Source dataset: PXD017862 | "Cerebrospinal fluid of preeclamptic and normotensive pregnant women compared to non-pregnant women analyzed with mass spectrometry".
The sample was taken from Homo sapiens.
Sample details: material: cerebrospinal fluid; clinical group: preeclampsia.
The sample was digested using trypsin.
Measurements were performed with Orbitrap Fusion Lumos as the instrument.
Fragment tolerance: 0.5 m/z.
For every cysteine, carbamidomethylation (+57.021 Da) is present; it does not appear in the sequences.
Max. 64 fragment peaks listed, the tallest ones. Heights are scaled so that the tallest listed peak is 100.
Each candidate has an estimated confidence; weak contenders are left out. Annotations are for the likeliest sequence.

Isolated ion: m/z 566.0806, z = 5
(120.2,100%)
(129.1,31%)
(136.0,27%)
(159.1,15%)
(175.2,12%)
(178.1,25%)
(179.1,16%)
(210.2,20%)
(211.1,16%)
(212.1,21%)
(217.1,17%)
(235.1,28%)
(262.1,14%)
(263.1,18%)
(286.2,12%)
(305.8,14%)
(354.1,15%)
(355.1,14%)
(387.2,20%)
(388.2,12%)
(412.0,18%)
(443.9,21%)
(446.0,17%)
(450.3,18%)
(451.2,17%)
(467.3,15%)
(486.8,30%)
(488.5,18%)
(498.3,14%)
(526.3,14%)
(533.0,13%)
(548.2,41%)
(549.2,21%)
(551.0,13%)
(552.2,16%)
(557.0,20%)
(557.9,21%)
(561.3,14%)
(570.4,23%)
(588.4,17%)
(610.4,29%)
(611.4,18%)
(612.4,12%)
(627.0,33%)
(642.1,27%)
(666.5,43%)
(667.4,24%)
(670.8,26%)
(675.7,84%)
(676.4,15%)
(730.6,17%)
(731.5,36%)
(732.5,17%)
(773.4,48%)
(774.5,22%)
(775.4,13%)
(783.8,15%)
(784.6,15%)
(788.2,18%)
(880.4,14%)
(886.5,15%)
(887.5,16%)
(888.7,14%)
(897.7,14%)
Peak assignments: 450.3 [y(3)+ +FRK], 610.4 [y(4)+ +C], 305.8 [y(4)++], 773.4 [y(5)+ +Y], 886.5 [y(6)+ +L], 443.9 [y(6)++], 731.5 [y(11)++], 788.2 [y(12)++ +L], 263.1 [b(2)+ +FD], 570.4 [b(10)++], 627.0 [b(11)++ +L], 129.1 [y(1)-H2O+], 286.2 [y(2)-NH3+], 548.2 [b(5)-NH3+], 235.1 [a(2)+], 120.2 [imm(F)], 136.0 [imm(Y)], 774.5 [y(5)+ 13C]
Putative peptide: FDTNSHNHDALLKNYGLLYCFRK
How sure: 99%
Mods: only the fixed ones; Chemical formula: C127H188N36O36S; Share of listed intensity explained: 38%; Cleavages seen: 8 of 22; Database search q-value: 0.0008; Measured neutral mass: 2825.367 Da; Order not shown by the fragments: F1-D2, T3-A10, K13-L17, F21-K23